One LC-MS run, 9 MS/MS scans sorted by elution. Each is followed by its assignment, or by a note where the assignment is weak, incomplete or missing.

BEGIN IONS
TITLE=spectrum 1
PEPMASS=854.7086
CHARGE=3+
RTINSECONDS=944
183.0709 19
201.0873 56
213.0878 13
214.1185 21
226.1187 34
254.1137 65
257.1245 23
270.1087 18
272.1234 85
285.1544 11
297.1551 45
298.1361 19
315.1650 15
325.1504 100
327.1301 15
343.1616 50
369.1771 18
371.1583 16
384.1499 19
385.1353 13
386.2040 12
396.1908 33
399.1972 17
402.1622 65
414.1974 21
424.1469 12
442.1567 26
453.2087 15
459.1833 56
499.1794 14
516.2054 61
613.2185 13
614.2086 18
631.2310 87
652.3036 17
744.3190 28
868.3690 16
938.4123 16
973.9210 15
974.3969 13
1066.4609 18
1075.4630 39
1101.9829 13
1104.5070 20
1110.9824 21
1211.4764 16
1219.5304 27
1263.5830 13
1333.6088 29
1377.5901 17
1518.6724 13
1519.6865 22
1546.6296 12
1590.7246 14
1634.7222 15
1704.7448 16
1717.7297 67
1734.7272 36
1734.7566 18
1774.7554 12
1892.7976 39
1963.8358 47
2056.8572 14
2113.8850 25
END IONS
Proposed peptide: EAAAAGQAGTPTTSHSHQDIN(deam)GGPDGN
Posterior probability: 98%
Mods: deamidation on N21 | Matched intensity: 63% | Backbone bonds with an ion: 12 of 26 | Taxon: Sordaria macrospora | Measured neutral mass: 2561.104 Da
Peak annotations:
325.15 b4-H2O
631.23 y7
272.12 b3
254.11 b3-H2O
402.16 y4
516.21 y6
201.09 b2
459.18 y5
343.16 b4
1963.84 y20
1892.80 y19
1734.73 y17
396.19 b5-H2O
1333.61 b15-H2O
744.32 y8
442.16 y5-NH3
257.12 internal AGQ
414.20 b5
214.12 internal AAA
384.15 y4-H2O
270.11 internal GPD
614.21 y7-NH3
652.30 b8-H2O
315.17 a4
327.13 internal N(deam)GGP
453.21 b6-H2O
499.18 y6-NH3
213.09 internal PD
385.14 y4-NH3
613.22 y7-H2O
386.20 a5
285.15 internal AAAA

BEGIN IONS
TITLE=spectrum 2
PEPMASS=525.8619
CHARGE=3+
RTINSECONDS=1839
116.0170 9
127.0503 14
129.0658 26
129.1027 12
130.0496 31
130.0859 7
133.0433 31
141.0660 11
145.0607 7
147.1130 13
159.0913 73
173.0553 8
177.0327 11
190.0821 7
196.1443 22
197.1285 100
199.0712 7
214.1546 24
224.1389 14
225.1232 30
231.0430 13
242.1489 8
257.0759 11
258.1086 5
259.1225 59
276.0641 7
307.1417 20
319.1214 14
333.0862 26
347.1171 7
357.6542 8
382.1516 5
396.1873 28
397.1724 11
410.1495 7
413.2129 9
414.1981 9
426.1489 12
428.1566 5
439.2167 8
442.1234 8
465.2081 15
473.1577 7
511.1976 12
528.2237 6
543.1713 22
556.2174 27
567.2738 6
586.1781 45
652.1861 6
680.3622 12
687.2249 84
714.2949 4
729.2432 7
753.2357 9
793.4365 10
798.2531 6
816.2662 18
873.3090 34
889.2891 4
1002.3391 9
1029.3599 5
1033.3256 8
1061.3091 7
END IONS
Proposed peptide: QLGDC(cam)WTC(gsh)C(cam)K
Posterior probability: 65%
Measured neutral mass: 1574.564 Da
Peak annotations:
159.09 Imm-W
133.04 Imm-C(cam)
225.12 b2-NH3
396.19 b4-H2O
556.22 b5-H2O
333.09 internal GDC(cam)
214.15 a2
307.14 y2
816.27 y4
224.14 b2-H2O
147.11 y1
129.10 y1-H2O
397.17 b4-NH3
414.20 b4
1002.34 y5
242.15 b2
130.09 y1-NH3
798.25 y4-H2O

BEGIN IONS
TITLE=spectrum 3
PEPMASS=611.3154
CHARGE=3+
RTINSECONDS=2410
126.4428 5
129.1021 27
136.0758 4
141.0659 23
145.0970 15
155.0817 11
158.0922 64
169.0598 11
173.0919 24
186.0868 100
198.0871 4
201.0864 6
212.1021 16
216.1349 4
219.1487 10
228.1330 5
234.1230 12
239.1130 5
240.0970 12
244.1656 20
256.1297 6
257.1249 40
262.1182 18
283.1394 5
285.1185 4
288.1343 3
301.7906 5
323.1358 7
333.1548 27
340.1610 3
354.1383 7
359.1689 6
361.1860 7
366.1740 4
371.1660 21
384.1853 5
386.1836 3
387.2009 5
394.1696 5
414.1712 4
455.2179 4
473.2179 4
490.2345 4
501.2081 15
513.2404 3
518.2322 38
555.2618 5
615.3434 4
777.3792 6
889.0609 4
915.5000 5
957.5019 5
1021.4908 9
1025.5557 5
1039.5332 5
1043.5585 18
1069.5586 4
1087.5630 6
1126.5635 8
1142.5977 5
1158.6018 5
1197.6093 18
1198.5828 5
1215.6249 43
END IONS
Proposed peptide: no confident match
Measured neutral mass: 1830.924 Da

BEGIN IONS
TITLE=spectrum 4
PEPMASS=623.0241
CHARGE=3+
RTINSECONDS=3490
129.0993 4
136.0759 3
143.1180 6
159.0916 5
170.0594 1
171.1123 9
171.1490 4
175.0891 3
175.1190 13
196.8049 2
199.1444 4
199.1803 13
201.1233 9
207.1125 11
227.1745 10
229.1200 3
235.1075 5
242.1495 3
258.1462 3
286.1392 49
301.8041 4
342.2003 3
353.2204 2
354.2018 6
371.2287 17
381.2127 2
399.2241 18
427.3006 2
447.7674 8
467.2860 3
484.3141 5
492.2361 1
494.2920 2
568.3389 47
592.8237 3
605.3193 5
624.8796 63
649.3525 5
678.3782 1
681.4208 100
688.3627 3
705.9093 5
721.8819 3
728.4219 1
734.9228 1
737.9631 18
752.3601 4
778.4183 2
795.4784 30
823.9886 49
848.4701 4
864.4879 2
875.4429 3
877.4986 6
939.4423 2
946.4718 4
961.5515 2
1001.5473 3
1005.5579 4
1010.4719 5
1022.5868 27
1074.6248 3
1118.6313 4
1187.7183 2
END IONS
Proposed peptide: LGDILILQGRP(ox)C(cam)QVIR
Posterior probability: 35%
Measured neutral mass: 1866.050 Da
Peak annotations:
286.14 b3
399.22 b4
371.23 a4
175.12 y1
171.11 b2
143.12 a2
877.50 y15 2+
258.15 a3
494.29 b5-H2O
381.21 b4-H2O
678.38 y11 2+
734.92 y12 2+

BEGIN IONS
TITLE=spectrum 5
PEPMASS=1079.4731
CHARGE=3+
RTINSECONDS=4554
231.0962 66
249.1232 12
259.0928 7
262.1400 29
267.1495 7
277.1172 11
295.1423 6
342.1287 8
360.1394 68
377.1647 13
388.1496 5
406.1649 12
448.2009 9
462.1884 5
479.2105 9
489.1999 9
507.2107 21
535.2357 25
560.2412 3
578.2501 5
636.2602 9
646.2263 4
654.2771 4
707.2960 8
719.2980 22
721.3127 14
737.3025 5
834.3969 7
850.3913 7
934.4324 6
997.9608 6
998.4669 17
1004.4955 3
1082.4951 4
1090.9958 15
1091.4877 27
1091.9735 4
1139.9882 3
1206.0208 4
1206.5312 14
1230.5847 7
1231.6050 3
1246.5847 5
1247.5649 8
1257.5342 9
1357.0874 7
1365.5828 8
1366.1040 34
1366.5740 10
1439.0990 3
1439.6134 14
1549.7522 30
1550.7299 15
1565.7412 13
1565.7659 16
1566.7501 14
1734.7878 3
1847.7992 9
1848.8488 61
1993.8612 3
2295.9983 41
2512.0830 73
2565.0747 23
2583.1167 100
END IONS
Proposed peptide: TEEFFATDDGEGAW(ox)DYRPEGILWSADDK
Posterior probability: 65%
Measured neutral mass: 3235.397 Da
Peak annotations:
2583.12 y23
2512.08 y22
360.14 b3
231.10 b2
1848.85 y15-H2O
2296.00 y20
1549.75 y13
262.14 y2
535.24 y5
2565.07 y23-H2O
507.21 b4
1091.00 y19 2+
721.31 y6
377.16 y3
249.12 internal EF-CO
277.12 internal EF
448.20 y4
479.21 a4
489.20 b4-H2O
636.26 b5-H2O
1365.58 y24 2+
342.13 b3-H2O
707.30 b6-H2O
1230.58 y11
267.15 internal FF-CO
259.09 internal EE
1357.09 y24-NH3 2+
834.40 y7
997.96 y17 2+
295.14 internal FF
1206.02 y21 2+
1082.50 y19-NH3 2+
654.28 b5
1004.50 y9
1139.99 y20-NH3 2+

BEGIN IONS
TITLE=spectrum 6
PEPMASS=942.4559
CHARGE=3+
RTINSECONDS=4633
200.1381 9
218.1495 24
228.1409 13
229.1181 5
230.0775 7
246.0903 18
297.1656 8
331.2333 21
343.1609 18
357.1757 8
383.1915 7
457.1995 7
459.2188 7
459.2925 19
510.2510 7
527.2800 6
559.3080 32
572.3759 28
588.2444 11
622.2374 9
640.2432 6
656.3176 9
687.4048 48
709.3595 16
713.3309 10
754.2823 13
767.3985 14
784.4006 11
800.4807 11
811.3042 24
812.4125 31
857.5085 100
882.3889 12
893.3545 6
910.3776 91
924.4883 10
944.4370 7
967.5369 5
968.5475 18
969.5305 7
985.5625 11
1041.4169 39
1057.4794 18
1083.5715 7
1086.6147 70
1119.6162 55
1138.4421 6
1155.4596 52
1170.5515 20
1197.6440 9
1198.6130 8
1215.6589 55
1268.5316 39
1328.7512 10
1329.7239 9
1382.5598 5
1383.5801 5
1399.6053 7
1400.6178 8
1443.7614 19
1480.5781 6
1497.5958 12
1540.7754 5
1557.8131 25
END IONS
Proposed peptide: RAS(ph)SSANGVMNINDLETQGIDLQIAK
Posterior probability: 50%
Also possible: RASS(ph)SANGVMNINDLETQGIDLQIAK (confidence 30%); RASSS(ph)ANGVMNINDLETQGIDLQIAK (confidence 15%)
The doubt is over which residue is modified.
Taxon: Sordaria macrospora | Measured neutral mass: 2824.346 Da
Peak annotations (best match):
857.51 y8
910.38 b9
1086.61 y10
1215.66 y11
1155.46 b11
687.40 y6
1268.53 b12
1041.42 b10
572.38 y5
1557.81 y14
811.30 b8
218.15 y2
331.23 y3
1170.55 b12-H3PO4
1443.76 y13
459.29 y4
246.09 internal MN
1057.48 b11-H3PO4
968.55 y9-NH3
343.16 internal IND
754.28 b7
1497.60 b14
800.48 y7
985.56 y9
713.33 b8-H3PO4
1328.75 y12
200.14 y2-H2O
656.32 b7-H3PO4
622.24 b6-H2O
1197.64 y11-H2O
297.17 b3-H3PO4
357.18 internal DLQ
1198.61 y11-NH3
230.08 internal ND
1480.58 b14-NH3
893.35 b9-NH3
1138.44 b11-NH3
640.24 b6
1540.78 y14-NH3
229.12 internal DL

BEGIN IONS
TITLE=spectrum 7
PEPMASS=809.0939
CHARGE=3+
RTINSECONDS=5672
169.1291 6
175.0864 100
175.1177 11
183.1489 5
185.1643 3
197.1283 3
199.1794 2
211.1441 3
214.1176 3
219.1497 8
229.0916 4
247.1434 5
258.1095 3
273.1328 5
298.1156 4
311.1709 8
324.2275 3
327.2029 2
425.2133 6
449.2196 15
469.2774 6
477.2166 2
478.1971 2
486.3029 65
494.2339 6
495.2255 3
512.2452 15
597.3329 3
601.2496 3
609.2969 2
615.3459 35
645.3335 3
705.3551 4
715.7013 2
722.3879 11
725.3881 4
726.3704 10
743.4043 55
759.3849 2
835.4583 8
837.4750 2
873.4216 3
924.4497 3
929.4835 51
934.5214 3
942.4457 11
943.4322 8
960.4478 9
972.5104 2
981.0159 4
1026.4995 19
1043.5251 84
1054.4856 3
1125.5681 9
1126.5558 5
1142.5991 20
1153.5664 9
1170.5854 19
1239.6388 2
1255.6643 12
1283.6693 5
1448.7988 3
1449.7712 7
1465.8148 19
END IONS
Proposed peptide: VFW(ox)PVNNSPLLVNWQEPTLR
Posterior probability: 90%
Mods: oxidation on W3 | Matched intensity: 74% | Backbone bonds with an ion: 14 of 19 | Taxon: Sordaria macrospora | Measured neutral mass: 2424.260 Da
Peak annotations:
1043.53 y8
486.30 y4
743.40 y6
929.48 y7
615.35 y5
1142.60 y9
1026.50 y8-NH3
1465.81 y12
1170.59 b10
512.25 internal PVNNS
449.22 b3
1255.66 y10
942.45 b8-H2O
175.12 y1
726.37 y6-NH3
1153.57 b10-NH3
960.45 b8
1125.57 y9-NH3
943.43 b8-NH3
311.17 internal PVN
219.15 a2
469.28 y4-NH3
425.21 internal PVNN
183.15 internal PL-CO
247.14 b2
1283.67 b11
725.39 y6-H2O
229.09 internal NN
324.23 internal PLL
1448.80 y12-NH3
214.12 internal VN
211.14 internal PL
597.33 y5-H2O
197.13 internal PV
645.33 b5
873.42 b7
258.11 internal QE
609.30 internal PVNNSP
759.38 b6
327.20 internal LVN

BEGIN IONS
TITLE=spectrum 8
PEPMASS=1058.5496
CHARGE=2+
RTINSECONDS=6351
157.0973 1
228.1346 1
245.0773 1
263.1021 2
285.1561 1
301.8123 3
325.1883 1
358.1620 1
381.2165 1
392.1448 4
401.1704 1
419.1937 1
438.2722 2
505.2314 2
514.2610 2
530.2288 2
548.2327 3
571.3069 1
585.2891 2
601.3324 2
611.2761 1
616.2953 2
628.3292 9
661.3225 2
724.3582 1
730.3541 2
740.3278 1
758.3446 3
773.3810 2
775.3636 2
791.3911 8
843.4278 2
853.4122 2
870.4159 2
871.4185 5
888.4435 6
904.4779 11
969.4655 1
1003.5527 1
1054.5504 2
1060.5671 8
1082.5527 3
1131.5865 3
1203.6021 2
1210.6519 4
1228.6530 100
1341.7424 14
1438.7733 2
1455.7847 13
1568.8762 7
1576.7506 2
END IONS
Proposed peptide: GVFDELNLPAGVLYGDD(-h2o)VLK
Posterior probability: 60%
Also possible: GVFDELNLPAGVLYGD(-h2o)DVLK (confidence 25%)
The doubt is over which residue is modified.
Taxon: Sordaria macrospora | Measured neutral mass: 2115.085 Da
Peak annotations (best match):
1228.65 y12
1341.74 y13
1455.78 y14
904.48 y8
628.33 y6
1060.57 y10
791.39 y7
1568.88 y15
888.44 b8
871.42 b8-NH3
392.14 internal FDE
1210.65 y12-H2O
1131.59 y11
758.34 b7-NH3
548.23 b5
263.10 internal FD
661.32 b6
775.36 b7
773.38 y7-H2O
438.27 y4-H2O
601.33 internal PAGVLY
505.23 internal FDEL
1438.77 y14-NH3
530.23 b5-H2O
325.19 internal NLP
571.31 y5
228.13 internal LN
1003.55 y9
358.16 internal DEL
245.08 internal DE
419.19 b4
157.10 b2

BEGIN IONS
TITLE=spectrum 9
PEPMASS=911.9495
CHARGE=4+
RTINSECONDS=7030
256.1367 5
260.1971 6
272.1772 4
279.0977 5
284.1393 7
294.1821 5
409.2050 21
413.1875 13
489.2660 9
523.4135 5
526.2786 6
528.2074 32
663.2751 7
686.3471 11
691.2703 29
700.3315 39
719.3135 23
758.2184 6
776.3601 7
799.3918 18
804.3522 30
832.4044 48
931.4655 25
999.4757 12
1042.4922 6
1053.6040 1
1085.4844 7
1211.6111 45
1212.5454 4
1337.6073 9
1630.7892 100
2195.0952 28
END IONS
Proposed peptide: W(kyn)IGPEVPSEVLPWEDYIPPVDYQVIDDNDIK
Posterior probability: 35%
Measured neutral mass: 3643.769 Da
Peak annotations:
1630.79 y14
832.40 y7
1211.61 b11
700.33 internal PPVDYQ
528.21 internal PWED
804.35 internal PWEDYI
691.27 internal PWEDY
931.47 y8
719.31 y6
409.21 internal PPVD
999.48 b9
686.35 b6
1337.61 y11
489.27 y4
284.14 internal PW
260.20 y2
1042.49 y9-NH3
294.18 internal PPV
279.10 internal DY

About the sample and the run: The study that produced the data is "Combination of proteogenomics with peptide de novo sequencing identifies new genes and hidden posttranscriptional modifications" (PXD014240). The material is from Sordaria macrospora. Sample details: strain: R19027 (wild type); genotype: wild type; genome: PRJNA391581; material: mycelium; time: 7 days; medium: BMM liquid medium; method: trypsin digestion, pH 8. Protease for the digest: trypsin.